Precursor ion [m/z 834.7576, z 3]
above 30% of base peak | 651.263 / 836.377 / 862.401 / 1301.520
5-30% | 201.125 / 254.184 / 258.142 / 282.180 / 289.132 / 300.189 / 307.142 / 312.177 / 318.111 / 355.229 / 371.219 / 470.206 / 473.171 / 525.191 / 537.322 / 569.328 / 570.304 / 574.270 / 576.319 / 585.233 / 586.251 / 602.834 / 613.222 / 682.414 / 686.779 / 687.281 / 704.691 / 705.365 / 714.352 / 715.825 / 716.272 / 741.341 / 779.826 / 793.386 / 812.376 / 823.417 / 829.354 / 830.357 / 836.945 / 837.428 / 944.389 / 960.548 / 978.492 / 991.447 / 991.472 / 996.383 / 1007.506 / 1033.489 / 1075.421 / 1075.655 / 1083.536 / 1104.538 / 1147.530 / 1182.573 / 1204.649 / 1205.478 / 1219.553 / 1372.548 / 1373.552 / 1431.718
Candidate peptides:
1. IPLDHGTLLIMEGATQADWQHR: 90%
Calculated mass: 2501.2485 Da
Mass error: +1.0 ppm
Share of listed intensity explained: 10%
Backbone bonds with an ion: 6 of 21
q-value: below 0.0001
Observed mass: 2501.251 Da
Residues the ladder does not order: I1-L9, E12-Q16, D18-Q20, H21-R22
Peak labels: y2 at 312.177, b10^2 at 537.322, b11^2 at 602.834, y5 at 741.341, y6 at 812.376, b16-H2O^2 at 836.945, b16-NH3^2 at 837.428, b9 at 960.548

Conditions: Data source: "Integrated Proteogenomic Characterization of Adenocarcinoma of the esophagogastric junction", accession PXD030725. The sample was prepared from Homo sapiens. Sample conditions: material: esophagogastric junction tissue. Protease for the digest: trypsin. Instrument | autoflex.